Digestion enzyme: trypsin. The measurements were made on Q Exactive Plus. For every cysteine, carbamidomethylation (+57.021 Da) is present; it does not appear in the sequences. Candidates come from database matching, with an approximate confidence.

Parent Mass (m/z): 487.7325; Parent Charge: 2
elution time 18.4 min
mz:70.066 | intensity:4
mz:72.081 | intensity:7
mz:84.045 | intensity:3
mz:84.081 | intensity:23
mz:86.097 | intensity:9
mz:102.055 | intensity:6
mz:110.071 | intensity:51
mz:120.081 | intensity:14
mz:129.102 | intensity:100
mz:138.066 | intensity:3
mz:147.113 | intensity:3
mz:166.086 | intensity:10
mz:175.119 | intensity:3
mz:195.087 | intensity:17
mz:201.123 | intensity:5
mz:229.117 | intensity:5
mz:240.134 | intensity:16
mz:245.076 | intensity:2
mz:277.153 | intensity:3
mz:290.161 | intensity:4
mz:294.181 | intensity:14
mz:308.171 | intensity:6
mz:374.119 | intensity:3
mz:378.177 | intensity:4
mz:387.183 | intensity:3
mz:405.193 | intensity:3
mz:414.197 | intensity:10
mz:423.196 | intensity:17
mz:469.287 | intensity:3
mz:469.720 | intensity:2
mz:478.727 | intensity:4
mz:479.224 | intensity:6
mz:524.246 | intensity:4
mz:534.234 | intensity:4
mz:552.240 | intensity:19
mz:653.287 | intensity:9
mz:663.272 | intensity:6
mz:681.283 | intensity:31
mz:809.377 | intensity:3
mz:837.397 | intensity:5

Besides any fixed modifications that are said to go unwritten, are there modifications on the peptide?
No modification to report.

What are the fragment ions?
84.05: immonium E-18
84.08: immonium K-17
86.10: immonium L/I
102.06: immonium E
110.07: immonium H
120.08: immonium F
166.09: y1
195.09: b2
201.12: int(LD-28)
229.12: int(LD)
245.08: int(DE)
277.15: y2-17
290.16: b3-18
294.18: y2
308.17: b3
374.12: int(DEE)
405.19: b7^2
423.20: b4
478.73: parent-18^2
524.25: a5
534.23: b5-18
552.24: b5
653.29: a6
663.27: b6-18
681.28: b6
809.38: b7
837.40: y7

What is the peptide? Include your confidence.
HGLDEEKF
Conf.: 99%

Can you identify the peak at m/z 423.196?
The annotation at m/z 423.196 is b4, which stands for the first 4 residues (HGLD), charge 1+.

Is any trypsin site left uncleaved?
Missed cleavage count: 1; located after K7.

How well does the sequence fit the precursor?
Computed m/z 487.7325, giving -0.1 ppm error.

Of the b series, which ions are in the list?
b2, b3, b4, b5, b6 and b7.